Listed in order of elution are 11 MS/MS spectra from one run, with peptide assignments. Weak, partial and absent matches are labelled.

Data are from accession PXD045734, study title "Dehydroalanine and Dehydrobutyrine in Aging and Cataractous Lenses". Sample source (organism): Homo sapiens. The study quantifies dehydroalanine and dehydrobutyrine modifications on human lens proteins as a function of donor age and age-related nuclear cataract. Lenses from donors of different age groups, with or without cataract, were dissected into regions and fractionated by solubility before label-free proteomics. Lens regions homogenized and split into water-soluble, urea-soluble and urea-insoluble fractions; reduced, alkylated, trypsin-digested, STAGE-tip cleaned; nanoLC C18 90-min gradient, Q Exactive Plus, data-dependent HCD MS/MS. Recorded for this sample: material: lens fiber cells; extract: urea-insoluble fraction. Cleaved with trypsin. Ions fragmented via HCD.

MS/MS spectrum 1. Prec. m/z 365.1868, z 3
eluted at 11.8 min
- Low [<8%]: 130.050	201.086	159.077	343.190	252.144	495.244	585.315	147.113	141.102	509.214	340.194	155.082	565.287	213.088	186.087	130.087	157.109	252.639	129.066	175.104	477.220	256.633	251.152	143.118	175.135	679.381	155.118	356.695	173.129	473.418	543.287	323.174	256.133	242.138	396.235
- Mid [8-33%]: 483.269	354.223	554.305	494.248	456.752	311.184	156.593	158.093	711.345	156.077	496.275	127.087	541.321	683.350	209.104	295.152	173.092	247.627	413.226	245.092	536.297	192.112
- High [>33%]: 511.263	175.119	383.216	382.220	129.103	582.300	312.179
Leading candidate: [Carbamidomethyl]-RPAEAEAHR
Certainty: 0.60
Labelled peaks: 511.263 [b(4)]; 175.119 [y(1)]; 383.216 [y(3)]; 382.220 [b(3)]; 582.300 [b(5)]; 312.179 [y(2)]; 483.269 [a(4)]; 354.223 [a(3)]; 554.305 [a(5)]; 494.248 [y(4)-H2O]; 311.184 [b(2)]; 156.593 [y(2) 2+]; 158.093 [y(1)-NH3]; 711.345 [b(6)]; 683.350 [a(6)]; 209.104 [AH internal]; 295.152 [y(2)-NH3]; 173.092 [AE-CO internal]; 247.627 [y(4)-H2O 2+]; 192.112 [y(3) 2+]; 201.086 [AE internal]; 565.287 [y(5)-H2O]; 157.109 [y(1)-H2O]; 256.633 [y(4) 2+]; 256.133 [b(4) 2+]

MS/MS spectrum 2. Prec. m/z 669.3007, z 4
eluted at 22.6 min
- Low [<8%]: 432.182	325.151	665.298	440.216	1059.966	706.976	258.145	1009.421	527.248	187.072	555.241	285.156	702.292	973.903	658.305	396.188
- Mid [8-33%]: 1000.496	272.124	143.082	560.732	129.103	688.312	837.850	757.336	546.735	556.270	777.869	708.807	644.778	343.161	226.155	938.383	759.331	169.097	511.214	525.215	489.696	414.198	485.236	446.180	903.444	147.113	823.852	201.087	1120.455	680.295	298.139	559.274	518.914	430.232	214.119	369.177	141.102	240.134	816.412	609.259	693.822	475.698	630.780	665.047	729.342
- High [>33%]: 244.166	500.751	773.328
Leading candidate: AAEAAAAPAESAAPAAGEEPSKEEGEPK and a calcium ion in place of two protons (+37.947 Da), position not fixed by the fragments
Certainty: 0.90
Labelled peaks: 244.166 [y(2)]; 500.751 [y(9) 2+]; 1000.496 [y(9)]; 272.124 [b(3)]; 143.082 [b(2)]; 129.103 [y(1)-H2O]; 688.312 [y(6)]; 556.270 [b(7)]; 777.869 [y(15) 2+]; 343.161 [b(4)]; 226.155 [y(2)-H2O]; 169.097 [AP internal]; 414.198 [b(5)]; 485.236 [b(6)]; 903.444 [y(8)]; 147.113 [y(1)]; 201.087 [AE internal]; 1120.455 [b(13)]; 559.274 [y(5)]; 518.914 [y(15) 3+]; 430.232 [y(4)]; 214.119 [AAA internal]; 141.102 [AP-CO internal]; 240.134 [AAP internal]; 816.412 [y(7)]; 693.822 [y(13) 2+]; 665.047 [p-NH3 4+]; 729.342 [y(14) 2+]; 325.151 [b(4)-H2O]; 665.298 [p-NH3 4+ isotope]; 1059.966 [y(21) 2+]; 706.976 [y(21) 3+]; 258.145 [KE internal]; 187.072 [GE internal]; 555.241 [PAAGEE internal]; 285.156 [AAAA internal]; 658.305 [y(12) 2+]; 396.188 [b(5)-H2O]

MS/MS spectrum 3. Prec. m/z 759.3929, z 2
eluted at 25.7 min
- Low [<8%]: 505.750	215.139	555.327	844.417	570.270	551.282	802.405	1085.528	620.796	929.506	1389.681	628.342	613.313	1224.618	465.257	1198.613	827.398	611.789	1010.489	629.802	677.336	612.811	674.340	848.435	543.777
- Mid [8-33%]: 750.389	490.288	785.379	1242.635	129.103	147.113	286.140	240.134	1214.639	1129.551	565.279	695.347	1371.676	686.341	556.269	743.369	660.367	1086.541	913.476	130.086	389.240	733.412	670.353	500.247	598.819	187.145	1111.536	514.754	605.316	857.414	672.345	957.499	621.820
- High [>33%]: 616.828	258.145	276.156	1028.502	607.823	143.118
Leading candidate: [Carbamidomethyl]-LDLRDDKDTIEK
Certainty: 0.90
Matched intensity: 81%
Backbone bonds with an ion: 10 of 11
Residues whose order the peaks leave open: L3-R4
Labelled peaks: 616.828 [y(10) 2+]; 258.145 [a(2)]; 276.156 [y(2)]; 1028.502 [b(8)]; 607.823 [y(10)-H2O 2+]; 143.118 [a(1)]; 750.389 [p-H2O 2+]; 490.288 [y(4)]; 785.379 [b(6)]; 1242.635 [b(10)]; 129.103 [y(1)-H2O]; 147.113 [y(1)]; 286.140 [b(2)]; 1214.639 [y(10)-H2O]; 1129.551 [b(9)]; 565.279 [b(9) 2+]; 1371.676 [b(11)]; 686.341 [b(11) 2+]; 556.269 [b(9)-H2O 2+]; 913.476 [b(7)]; 130.086 [y(1)-NH3]; 389.240 [y(3)]; 733.412 [y(6)]; 670.353 [b(5)]; 500.247 [DLRD internal]; 187.145 [TI-CO internal]; 1111.536 [b(9)-H2O]; 514.754 [b(8) 2+]; 605.316 [y(5)]; 621.820 [b(10) 2+]; 505.750 [b(8)-H2O 2+]; 215.139 [TI internal]; 555.327 [b(4)]; 551.282 [y(9)-H2O 2+]; 613.313 [b(10)-NH3 2+]; 1224.618 [b(10)-H2O]; 1010.489 [b(8)-H2O]; 677.336 [b(11)-H2O 2+]; 612.811 [b(10)-H2O 2+]; 674.340 [y(11) 2+]; 848.435 [y(7)]

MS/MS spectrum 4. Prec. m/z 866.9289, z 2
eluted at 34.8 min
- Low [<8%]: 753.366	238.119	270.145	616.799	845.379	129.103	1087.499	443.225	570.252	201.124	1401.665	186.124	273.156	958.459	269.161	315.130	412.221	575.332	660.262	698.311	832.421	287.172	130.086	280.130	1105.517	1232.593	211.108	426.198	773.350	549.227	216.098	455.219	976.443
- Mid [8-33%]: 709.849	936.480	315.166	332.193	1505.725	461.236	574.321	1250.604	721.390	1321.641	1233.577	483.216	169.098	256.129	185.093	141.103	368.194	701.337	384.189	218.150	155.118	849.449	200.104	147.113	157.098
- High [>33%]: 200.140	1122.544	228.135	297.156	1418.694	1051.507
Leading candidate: [Carbamidomethyl]-GLSPAQADSQFLENAK
Certainty: 0.60
Labelled peaks: 200.140 [a(2)]; 1122.544 [y(10)]; 228.135 [b(2)]; 297.156 [b(3)-H2O]; 1418.694 [y(13)]; 1051.507 [y(9)]; 709.849 [y(13) 2+]; 936.480 [y(8)]; 315.166 [b(3)]; 332.193 [y(3)]; 1505.725 [y(14)]; 461.236 [y(4)]; 574.321 [y(5)]; 1250.604 [y(11)]; 721.390 [y(6)]; 1321.641 [y(12)]; 1233.577 [y(11)-NH3]; 169.098 [PA internal]; 256.129 [SPA internal]; 185.093 [SP internal]; 141.103 [PA-CO internal]; 368.194 [PAQA internal]; 701.337 [y(13)-NH3 2+]; 384.189 [SPAQ internal]; 218.150 [y(2)]; 849.449 [y(7)]; 200.104 [AQ internal]; 147.113 [y(1)]; 157.098 [SP-CO internal]; 753.366 [y(14) 2+]; 238.119 [SPA-H2O internal]; 616.799 [y(11)-H2O 2+]; 129.103 [y(1)-H2O]; 443.225 [y(4)-H2O]; 570.252 [PAQADS internal]; 201.124 [y(2)-NH3]; 1401.665 [b(13)]; 315.130 [QAD internal]; 412.221 [b(4)]; 832.421 [y(7)-NH3]; 287.172 [a(3)]; 130.086 [y(1)-NH3]; 1105.517 [y(10)-NH3]; 1232.593 [y(11)-H2O]; 216.098 [SQ internal]

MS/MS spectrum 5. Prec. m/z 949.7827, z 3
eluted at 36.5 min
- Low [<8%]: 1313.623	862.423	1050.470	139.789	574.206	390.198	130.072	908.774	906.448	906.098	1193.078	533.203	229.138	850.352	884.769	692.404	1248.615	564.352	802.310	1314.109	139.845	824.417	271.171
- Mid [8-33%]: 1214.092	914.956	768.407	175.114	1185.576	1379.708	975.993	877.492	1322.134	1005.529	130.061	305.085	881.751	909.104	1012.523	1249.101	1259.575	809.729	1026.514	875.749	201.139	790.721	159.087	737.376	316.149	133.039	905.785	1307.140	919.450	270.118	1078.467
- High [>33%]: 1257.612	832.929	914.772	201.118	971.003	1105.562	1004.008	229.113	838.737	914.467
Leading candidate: unknown

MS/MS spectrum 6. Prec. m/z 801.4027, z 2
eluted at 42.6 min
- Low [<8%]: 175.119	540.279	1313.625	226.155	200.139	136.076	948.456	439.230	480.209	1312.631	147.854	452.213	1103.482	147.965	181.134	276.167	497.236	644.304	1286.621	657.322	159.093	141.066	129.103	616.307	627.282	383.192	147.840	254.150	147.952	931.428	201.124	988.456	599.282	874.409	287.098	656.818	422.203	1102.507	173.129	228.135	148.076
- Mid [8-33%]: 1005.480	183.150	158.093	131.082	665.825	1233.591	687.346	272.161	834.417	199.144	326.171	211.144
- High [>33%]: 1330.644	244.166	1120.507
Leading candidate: [Carbamidomethyl]-TIPIDGNFFTYTR
Certainty: 0.65
Labelled peaks: 1330.644 [y(11)]; 244.166 [a(2)]; 1120.507 [y(9)]; 1005.480 [y(8)]; 183.150 [IP-CO internal]; 158.093 [y(1)-NH3]; 131.082 [a(1)]; 665.825 [y(11) 2+]; 1233.591 [y(10)]; 687.346 [y(5)]; 272.161 [b(2)]; 834.417 [y(6)]; 326.171 [PID internal]; 211.144 [IP internal]; 175.119 [y(1)]; 540.279 [y(4)]; 1313.625 [y(11)-NH3]; 136.076 [immonium Y]; 948.456 [y(7)]; 439.230 [y(3)]; 1312.631 [y(11)-H2O]; 1103.482 [y(9)-NH3]; 276.167 [y(2)]; 497.236 [PIDGN internal]; 644.304 [PIDGNF internal]; 383.192 [PIDG internal]; 254.150 [b(2)-H2O]; 931.428 [y(7)-NH3]; 988.456 [y(8)-NH3]; 287.098 [DGN internal]; 656.818 [y(11)-H2O 2+]; 422.203 [y(3)-NH3]

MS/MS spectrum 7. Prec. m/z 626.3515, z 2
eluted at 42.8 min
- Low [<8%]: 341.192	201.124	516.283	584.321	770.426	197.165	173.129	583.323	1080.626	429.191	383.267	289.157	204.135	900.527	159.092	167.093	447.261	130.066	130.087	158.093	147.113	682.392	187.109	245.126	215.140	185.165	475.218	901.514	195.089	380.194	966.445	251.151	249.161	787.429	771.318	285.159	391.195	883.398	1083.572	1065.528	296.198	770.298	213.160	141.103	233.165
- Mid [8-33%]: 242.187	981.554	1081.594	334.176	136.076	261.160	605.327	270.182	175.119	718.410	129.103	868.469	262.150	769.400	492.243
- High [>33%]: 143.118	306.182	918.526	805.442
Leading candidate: [Carbamidomethyl]-LYLSLLTESR
Certainty: 0.80
Labelled peaks: 143.118 [a(1)]; 306.182 [a(2)]; 918.526 [y(8)]; 805.442 [y(7)]; 1081.594 [y(9)]; 334.176 [b(2)]; 136.076 [immonium Y]; 605.327 [y(5)]; 175.119 [y(1)]; 718.410 [y(6)]; 262.150 [y(2)]; 492.243 [y(4)]; 201.124 [LS internal]; 516.283 [b(4)-H2O]; 173.129 [LS-CO internal]; 447.261 [b(3)]; 158.093 [y(1)-NH3]; 245.126 [y(2)-NH3]; 215.140 [LT internal]; 475.218 [y(4)-NH3]; 787.429 [y(7)-H2O]; 391.195 [y(3)]

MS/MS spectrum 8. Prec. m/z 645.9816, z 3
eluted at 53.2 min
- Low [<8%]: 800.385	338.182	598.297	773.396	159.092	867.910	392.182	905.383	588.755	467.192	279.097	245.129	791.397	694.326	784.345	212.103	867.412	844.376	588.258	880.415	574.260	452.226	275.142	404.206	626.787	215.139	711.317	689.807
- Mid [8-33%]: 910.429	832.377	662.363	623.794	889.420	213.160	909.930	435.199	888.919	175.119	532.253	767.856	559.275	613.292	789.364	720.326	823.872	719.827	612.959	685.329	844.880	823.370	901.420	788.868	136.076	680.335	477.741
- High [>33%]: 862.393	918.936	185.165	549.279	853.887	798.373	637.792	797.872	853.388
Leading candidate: none found

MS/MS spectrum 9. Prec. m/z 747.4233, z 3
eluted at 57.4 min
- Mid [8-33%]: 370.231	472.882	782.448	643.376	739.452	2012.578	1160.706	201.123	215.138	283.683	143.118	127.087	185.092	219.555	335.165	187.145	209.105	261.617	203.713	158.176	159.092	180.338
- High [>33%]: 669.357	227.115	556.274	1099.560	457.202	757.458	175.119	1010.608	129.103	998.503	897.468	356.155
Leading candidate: KVAPLFTLASITTDIIVTEHA
Certainty: 0.99
Matched intensity: 68%
Backbone bonds with an ion: 10 of 20
Residues whose order the peaks leave open: K1-T7, L8-I11, H20-A21
Labelled peaks: 669.357 [y(6)]; 227.115 [y(2)]; 556.274 [y(5)]; 1099.560 [y(10)]; 457.202 [y(4)]; 757.458 [b(7)]; 1010.608 [b(10)-H2O]; 998.503 [y(9)]; 897.468 [y(8)]; 356.155 [y(3)]; 370.231 [b(7)-H2O 2+]; 782.448 [y(7)]; 739.452 [b(7)-H2O]; 201.123 [SI internal]; 215.138 [TL internal]; 187.145 [TL-CO internal]; 209.105 [y(2)-H2O]

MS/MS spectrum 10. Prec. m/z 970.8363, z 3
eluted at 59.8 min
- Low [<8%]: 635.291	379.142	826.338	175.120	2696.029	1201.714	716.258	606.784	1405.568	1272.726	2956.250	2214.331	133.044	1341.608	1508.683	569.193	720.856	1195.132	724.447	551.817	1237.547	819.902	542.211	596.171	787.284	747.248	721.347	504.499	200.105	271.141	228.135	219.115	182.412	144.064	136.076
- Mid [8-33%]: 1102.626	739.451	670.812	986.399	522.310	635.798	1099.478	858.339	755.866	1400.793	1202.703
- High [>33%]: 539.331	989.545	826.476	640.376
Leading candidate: unassigned

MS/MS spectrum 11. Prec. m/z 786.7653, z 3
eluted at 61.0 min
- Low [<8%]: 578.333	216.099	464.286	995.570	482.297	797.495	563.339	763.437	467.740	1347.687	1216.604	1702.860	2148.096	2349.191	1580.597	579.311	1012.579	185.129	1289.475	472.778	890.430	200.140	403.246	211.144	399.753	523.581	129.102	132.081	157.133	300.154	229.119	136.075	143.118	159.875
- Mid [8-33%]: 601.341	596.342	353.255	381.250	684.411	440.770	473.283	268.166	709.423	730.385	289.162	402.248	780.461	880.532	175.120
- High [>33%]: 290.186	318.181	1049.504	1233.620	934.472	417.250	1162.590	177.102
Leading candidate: [Carbamidomethyl]-FLVPLGITNIAIDFGEQALNR
Certainty: 0.65
Labelled peaks: 290.186 [a(2)]; 318.181 [b(2)]; 1049.504 [y(9)]; 1233.620 [y(11)]; 934.472 [y(8)]; 417.250 [b(3)]; 1162.590 [y(10)]; 177.102 [a(1)]; 601.341 [y(5)]; 596.342 [PLGITN internal]; 381.250 [PLGI internal]; 684.411 [b(6)]; 473.283 [y(4)]; 268.166 [PLG internal]; 730.385 [y(6)]; 289.162 [y(2)]; 402.248 [y(3)]; 880.532 [b(8)-H2O]; 175.120 [y(1)]; 216.099 [TN internal]; 995.570 [b(9)-NH3]; 482.297 [PLGIT internal]; 797.495 [b(7)]; 467.740 [y(8) 2+]; 1216.604 [y(11)-NH3]; 1012.579 [b(9)]; 185.129 [IA internal]; 211.144 [PL internal]; 157.133 [IA-CO internal]; 300.154 [AID internal]; 229.119 [ID internal]